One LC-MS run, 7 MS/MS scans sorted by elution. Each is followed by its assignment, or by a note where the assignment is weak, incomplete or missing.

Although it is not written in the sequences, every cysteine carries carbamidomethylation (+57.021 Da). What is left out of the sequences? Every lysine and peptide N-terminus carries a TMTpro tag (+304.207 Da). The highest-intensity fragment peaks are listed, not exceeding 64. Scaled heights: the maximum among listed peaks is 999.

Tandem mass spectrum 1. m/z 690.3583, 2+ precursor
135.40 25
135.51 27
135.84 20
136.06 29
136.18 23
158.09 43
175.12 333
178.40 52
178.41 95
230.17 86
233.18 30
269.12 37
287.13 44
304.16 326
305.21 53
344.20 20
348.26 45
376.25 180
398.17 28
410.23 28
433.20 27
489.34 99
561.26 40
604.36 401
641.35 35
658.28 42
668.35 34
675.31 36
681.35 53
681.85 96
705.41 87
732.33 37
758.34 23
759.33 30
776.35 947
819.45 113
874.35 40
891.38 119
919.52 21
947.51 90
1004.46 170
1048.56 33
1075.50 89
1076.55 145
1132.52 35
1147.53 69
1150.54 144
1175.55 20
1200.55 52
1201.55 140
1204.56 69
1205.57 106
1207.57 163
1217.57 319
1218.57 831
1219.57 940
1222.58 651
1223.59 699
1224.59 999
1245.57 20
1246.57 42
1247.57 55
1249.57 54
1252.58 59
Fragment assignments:
  175.12 y1
  304.16 y2
  891.38 y7
  1004.46 y8
  376.25 b1
  489.34 b2
  1076.55 b7
  158.09 y1-NH3
  287.13 y2-NH3
  874.35 y7-NH3
  348.26 a1
  1048.56 a7
  681.35 precursor-H2O^2
  681.85 precursor-NH3^2
  305.21 tag ion
Candidates:
#1 ALENETNER (confidence 40%)
#2 something unlisted (confidence 60%)

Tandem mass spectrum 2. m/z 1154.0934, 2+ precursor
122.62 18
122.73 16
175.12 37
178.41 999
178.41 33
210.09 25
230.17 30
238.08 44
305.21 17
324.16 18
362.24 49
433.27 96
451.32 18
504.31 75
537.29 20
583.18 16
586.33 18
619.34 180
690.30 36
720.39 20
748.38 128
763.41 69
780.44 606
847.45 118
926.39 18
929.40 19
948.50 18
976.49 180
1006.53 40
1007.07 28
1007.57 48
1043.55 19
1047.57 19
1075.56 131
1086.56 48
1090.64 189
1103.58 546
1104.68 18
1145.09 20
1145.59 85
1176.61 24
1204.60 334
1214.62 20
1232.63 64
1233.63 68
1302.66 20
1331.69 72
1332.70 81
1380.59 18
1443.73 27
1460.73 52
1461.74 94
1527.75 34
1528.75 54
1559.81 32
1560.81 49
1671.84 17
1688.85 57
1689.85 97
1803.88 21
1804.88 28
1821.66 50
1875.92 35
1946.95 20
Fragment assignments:
  175.12 y1
  586.33 y6
  780.44 y8
  1006.53 y10
  1103.58 y11
  1232.63 y12
  1331.69 y13
  1460.73 y14
  1559.81 y15
  1688.85 y16
  1803.88 y17
  362.24 b1
  433.27 b2
  504.31 b3
  619.34 b4
  748.38 b5
  847.45 b6
  976.49 b7
  1075.56 b8
  1204.60 b9
  1527.75 b12
  1875.92 b16
  763.41 y8-NH3
  1086.56 y11-NH3
  1214.62 y12-H2O
  948.50 a7
  1047.57 a8
  1176.61 a9
  1145.09 precursor-H2O^2
  1145.59 precursor-NH3^2
  324.16 internal-EPP
  305.21 tag ion
  1233.63 y12+i
  1332.70 y13+i
  1528.75 b12+i
  1560.81 y15+i
  1689.85 y16+i
  1804.88 y17+i
Candidates:
#1 GAADEVEVEPPEPPGPVASR (confidence 99%)
Modified residues: only the fixed ones | Calculated monoisotopic mass: 2306.1715 Da

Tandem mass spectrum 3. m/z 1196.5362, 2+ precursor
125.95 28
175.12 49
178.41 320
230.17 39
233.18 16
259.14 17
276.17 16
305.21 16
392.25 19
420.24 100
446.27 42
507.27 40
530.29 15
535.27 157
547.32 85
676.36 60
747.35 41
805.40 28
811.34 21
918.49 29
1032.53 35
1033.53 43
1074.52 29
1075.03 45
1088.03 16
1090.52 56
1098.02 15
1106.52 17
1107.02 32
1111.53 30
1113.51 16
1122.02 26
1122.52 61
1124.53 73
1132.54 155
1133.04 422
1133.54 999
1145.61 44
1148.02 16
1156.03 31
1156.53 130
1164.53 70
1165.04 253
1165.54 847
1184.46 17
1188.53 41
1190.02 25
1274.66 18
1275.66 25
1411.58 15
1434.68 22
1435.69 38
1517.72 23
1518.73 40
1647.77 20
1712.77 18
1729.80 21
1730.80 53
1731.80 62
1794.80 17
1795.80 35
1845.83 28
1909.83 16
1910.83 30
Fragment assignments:
  175.12 y1
  276.17 y2
  446.27 y4
  547.32 y5
  676.36 y6
  805.40 y7
  918.49 y8
  1032.53 y9
  1145.61 y10
  1274.66 y11
  1434.68 y12
  420.24 b1
  535.27 b2
  811.34 b4
  259.14 y2-NH3
  530.29 y5-NH3
  1517.72 y13-CH4SO
  747.35 b4-CH4SO
  392.25 a1
  507.27 a2
  1164.53 precursor-CH4SO^2
  305.21 tag ion
  1033.53 y9+i
  1275.66 y11+i
  1435.69 y12+i
  1518.73 y13-CH4SO+i
Candidates:
#1 DDM[Oxidation]EM[Oxidation]CELNLEETGLTR (confidence 99%)
Modified residues: oxidation on M3 and oxidation on M5 | Calculated monoisotopic mass: 2391.0565 Da

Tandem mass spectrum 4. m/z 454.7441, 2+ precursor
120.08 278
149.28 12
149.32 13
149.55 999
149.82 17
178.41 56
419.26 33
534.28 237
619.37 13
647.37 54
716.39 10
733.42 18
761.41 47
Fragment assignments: none made
Candidates: not identified

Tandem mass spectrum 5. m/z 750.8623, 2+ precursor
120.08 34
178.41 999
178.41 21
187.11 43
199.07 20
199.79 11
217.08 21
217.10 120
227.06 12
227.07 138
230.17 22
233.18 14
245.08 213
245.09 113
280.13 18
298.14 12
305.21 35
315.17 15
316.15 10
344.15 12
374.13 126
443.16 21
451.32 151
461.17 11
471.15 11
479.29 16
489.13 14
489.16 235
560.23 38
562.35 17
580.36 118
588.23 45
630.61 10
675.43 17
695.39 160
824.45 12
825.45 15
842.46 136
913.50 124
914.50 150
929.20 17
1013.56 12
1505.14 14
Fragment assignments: none made
Candidates: unidentified

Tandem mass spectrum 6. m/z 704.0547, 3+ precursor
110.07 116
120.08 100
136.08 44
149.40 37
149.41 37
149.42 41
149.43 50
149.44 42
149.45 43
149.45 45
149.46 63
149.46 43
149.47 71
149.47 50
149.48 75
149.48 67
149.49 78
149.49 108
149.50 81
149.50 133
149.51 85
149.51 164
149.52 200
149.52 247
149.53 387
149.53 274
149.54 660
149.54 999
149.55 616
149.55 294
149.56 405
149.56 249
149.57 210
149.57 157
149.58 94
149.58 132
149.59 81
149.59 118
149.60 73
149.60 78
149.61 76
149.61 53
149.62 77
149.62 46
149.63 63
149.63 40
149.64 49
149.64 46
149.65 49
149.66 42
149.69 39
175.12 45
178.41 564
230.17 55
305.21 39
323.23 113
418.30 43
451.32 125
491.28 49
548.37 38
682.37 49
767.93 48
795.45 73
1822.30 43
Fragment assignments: none made
Candidates: not identified

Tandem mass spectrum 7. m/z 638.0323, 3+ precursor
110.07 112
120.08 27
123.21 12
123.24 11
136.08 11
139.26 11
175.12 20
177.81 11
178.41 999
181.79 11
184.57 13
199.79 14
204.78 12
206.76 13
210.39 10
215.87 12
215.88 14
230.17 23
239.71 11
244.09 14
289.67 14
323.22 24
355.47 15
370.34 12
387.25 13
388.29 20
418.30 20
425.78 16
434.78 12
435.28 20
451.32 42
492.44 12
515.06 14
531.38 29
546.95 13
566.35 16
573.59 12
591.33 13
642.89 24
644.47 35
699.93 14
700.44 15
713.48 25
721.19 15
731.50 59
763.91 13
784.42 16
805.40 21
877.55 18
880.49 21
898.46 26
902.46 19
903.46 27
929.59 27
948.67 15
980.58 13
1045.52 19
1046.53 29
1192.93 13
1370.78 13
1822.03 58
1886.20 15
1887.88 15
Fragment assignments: none made
Candidates: unknown

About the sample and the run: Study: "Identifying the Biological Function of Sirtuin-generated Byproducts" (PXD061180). Biological source: Homo sapiens. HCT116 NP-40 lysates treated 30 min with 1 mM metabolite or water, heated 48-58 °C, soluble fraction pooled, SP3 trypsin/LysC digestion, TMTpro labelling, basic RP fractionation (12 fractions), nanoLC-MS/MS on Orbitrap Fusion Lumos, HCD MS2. Sample conditions: strain: HCT116; material: cell lysate; extract: soluble fraction after 48-58 °C heat gradient; multiplexed treatments: water control, O-acetyl-ADP-ribose, ADP-ribose, nicotinamide, NAD, AMP (1 mM each). Protease used: trypsin. Tandem mass spectra were obtained on Orbitrap Fusion Lumos by means of HCD fragmentation.